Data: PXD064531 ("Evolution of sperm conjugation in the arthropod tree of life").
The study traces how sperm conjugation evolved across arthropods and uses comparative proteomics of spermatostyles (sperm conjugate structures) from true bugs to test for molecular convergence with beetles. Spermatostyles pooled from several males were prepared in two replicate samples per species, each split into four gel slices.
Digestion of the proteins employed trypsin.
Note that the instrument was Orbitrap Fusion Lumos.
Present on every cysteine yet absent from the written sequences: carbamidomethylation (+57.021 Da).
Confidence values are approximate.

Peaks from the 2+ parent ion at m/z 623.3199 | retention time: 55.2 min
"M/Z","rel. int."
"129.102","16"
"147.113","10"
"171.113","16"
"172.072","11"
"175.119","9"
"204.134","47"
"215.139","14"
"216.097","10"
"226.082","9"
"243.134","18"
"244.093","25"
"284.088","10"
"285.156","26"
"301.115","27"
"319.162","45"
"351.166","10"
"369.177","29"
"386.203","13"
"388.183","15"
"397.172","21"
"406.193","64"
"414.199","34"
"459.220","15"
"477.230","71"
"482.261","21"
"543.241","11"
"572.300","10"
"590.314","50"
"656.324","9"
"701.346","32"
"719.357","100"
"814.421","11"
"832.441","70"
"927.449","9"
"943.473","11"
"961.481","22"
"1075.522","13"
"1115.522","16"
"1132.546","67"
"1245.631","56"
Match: IGNEIEIASN(+0.98)GK
Confidence: almost certain
Other candidates: none
Modifications: deamidation on N10
Molecular formula: C52H88N14O21
Monoisotopic mass: 1244.6248 Da
Precursor mass error: +0.3 ppm
Share of listed intensity explained: 90%
Ions assigned:
ion	m/z
y1-H2O	129.102
y1	147.113
b2	171.113
int(GN)	172.072
y2	204.134
int(EI-CO)	215.139
int(NE-CO)	216.097
int(NE-H2O)	226.082
int(EI)	243.134
int(NE)	244.093
b3	285.156
int(GNE)	301.115
y3	319.162
a4	386.203
y4-H2O	388.183
b4-NH3	397.172
y4	406.193
b4	414.199
y5-H2O	459.220
y5	477.230
y6-H2O	572.300
y6	590.314
b6	656.324
y7-H2O	701.346
y7	719.357
y8	832.441
y9-H2O	943.473
y9	961.481
y10	1075.522
y11-NH3	1115.522
y11	1132.546
precursor	1245.631